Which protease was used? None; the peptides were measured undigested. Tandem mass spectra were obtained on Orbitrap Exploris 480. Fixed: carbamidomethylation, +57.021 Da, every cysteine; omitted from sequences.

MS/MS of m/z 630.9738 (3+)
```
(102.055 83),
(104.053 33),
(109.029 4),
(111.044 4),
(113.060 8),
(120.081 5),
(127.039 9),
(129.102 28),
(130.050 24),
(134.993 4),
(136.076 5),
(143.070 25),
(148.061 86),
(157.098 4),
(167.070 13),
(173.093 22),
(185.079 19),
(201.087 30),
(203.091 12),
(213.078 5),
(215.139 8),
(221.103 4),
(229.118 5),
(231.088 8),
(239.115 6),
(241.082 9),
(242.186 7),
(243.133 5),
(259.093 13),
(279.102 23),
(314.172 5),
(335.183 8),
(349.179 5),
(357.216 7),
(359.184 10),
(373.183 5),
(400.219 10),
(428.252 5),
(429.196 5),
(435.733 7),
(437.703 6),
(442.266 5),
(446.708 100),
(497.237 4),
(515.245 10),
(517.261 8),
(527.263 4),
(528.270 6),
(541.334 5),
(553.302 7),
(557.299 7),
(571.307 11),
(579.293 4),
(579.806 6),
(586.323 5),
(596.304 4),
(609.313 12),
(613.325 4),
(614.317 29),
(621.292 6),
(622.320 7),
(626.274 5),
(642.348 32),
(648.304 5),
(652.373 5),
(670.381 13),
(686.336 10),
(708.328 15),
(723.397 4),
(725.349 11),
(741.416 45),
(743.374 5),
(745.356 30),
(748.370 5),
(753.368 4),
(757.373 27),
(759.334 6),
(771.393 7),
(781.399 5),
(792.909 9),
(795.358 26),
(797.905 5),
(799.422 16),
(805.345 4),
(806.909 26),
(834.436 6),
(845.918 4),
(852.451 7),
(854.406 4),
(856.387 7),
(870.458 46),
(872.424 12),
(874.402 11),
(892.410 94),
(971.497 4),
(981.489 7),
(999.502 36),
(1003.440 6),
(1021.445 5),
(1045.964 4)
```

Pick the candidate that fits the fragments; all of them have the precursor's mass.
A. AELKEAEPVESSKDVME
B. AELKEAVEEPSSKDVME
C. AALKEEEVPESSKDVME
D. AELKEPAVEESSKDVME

B, that is, AELKEAVEEPSSKDVME.

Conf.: secure, 99%
Peak identities:
y(1)	148.061
y(2)	279.102
y(5)	621.292
y(6)	708.328
y(7)	795.358
y(8)	892.410
y(8)++	446.708
y(9)	1021.445
y(15)++	845.918
b(2)	201.087
b(3)	314.172
b(4)	442.266
b(5)	571.307
b(6)	642.348
b(7)	741.416
b(8)	870.458
b(8)++	435.733
b(9)	999.502
b(14)++	757.373
b(15)++	806.909
b(16)++	872.424
y(1)-H2O	130.050
y(8)-H2O	874.402
y(8)-H2O++	437.703
y(9)-H2O	1003.440
b(5)-H2O	553.302
b(8)-H2O	852.451
b(9)-H2O	981.489
b(14)-H2O++	748.370
b(15)-H2O++	797.905
a(2)	173.093
internal-EL-CO	215.139
internal-VE	229.118
internal-EE-H2O	241.082
internal-LK	242.186
internal-EL	243.133
internal-EE	259.093
internal-PSSK	400.219
internal-KEAV	428.252
internal-EAVE	429.196
internal-PSSKD	515.245
internal-PSSKDV	614.317
imm(E)	102.055
imm(M)	104.053